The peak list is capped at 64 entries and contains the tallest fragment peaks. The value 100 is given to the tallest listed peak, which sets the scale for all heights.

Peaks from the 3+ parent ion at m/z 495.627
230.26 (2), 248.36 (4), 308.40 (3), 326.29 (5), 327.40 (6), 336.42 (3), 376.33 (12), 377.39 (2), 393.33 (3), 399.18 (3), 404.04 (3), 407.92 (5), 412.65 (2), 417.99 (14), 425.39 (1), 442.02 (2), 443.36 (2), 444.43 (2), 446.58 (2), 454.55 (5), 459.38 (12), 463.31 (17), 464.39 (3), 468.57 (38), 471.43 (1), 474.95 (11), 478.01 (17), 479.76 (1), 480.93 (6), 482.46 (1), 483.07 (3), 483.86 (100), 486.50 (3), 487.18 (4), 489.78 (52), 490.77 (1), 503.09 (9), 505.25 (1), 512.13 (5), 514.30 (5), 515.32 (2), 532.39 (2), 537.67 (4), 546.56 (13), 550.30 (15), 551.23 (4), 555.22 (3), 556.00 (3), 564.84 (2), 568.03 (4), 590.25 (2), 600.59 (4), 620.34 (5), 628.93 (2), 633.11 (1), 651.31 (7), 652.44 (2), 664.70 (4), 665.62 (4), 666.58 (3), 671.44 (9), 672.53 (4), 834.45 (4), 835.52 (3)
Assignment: [TMT6plex]-AVTK[Acetyl]YTSSK[TMT6plex]
Est. probability: 65%
Other candidates: something else (prob. 35%)
Measured neutral mass: 1483.859 Da
Fragment matches:
y1 376.33
y2 463.31
y3 550.30
y4 651.31
y4 2+ 326.29
b4 671.44
b5 834.45
b5 2+ 417.99
b6 2+ 468.57
y6-H2O 2+ 483.86
b6-H2O 2+ 459.38
b8-H2O 2+ 546.56
b7-H2O 2+ or b7-NH3 2+ 503.09
precursor-H2O 3+ 489.78
y1 isotope 377.39
y2 isotope 464.39
y3 isotope 551.23
y4 isotope 652.44
b4 isotope 672.53
b5 isotope 835.52

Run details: Species of origin: Homo sapiens. Sample conditions: material: cells; health: high grade serous ovarian cancer; extract: acetyl-lysine peptide enrichment (acetylome); multiplexed conditions: cell line pairs (platinum-sensitive and resistant), carboplatin 8 h, 24 h or vehicle, plus bridge channel. The proteins were cleaved with trypsin. The peptide ions were fragmented by CID; the mass spectrometer was Orbitrap Fusion. MS2 resolution: low (0.5 m/z tolerance).